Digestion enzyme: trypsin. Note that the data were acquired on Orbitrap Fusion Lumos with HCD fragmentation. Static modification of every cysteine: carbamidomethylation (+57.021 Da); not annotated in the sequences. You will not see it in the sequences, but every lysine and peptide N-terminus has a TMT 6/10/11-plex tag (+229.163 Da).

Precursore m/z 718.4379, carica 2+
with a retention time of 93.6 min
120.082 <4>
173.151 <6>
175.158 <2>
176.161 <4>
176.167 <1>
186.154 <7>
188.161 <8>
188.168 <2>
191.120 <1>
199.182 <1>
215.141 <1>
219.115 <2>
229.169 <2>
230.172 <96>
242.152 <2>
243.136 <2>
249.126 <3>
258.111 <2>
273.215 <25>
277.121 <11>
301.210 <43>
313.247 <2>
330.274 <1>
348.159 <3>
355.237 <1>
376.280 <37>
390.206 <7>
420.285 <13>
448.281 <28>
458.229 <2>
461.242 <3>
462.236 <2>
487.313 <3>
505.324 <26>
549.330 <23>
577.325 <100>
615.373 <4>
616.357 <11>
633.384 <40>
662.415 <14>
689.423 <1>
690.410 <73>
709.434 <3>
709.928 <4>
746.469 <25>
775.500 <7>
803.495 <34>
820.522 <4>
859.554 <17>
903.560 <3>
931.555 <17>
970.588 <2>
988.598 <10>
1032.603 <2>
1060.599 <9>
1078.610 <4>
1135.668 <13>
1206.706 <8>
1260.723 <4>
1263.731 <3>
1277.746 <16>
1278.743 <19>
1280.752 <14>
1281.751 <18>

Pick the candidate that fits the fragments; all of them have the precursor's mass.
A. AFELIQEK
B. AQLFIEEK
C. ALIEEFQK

A, namely AFELIQEK. The number of matched b and y ions is 14 for A, 7 for B and 4 for C.

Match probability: 99%
Explained peaks:
m/z 120.082: imm(F)
m/z 215.141: internal EL-CO
m/z 230.172: tag ion
m/z 242.152: internal IQ
m/z 243.136: internal EL
m/z 249.126: internal FE-CO
m/z 258.111: internal QE
m/z 273.215: a1
m/z 277.121: internal FE
m/z 301.210: b1
m/z 355.237: internal LIQ
m/z 376.280: y1
m/z 390.206: internal FEL
m/z 420.285: a2
m/z 448.281: b2
m/z 487.313: y2-H2O
m/z 505.324: y2
m/z 549.330: a3
m/z 577.325: b3
m/z 615.373: y3-H2O
m/z 616.357: y3-NH3
m/z 633.384: y3
m/z 662.415: a4
m/z 690.410: b4
m/z 709.434: prec-H2O 2+
m/z 709.928: prec-NH3 2+
m/z 746.469: y4
m/z 775.500: a5
m/z 803.495: b5
m/z 859.554: y5
m/z 903.560: a6
m/z 931.555: b6
m/z 970.588: y6-H2O
m/z 988.598: y6
m/z 1032.603: a7
m/z 1060.599: b7
m/z 1135.668: y7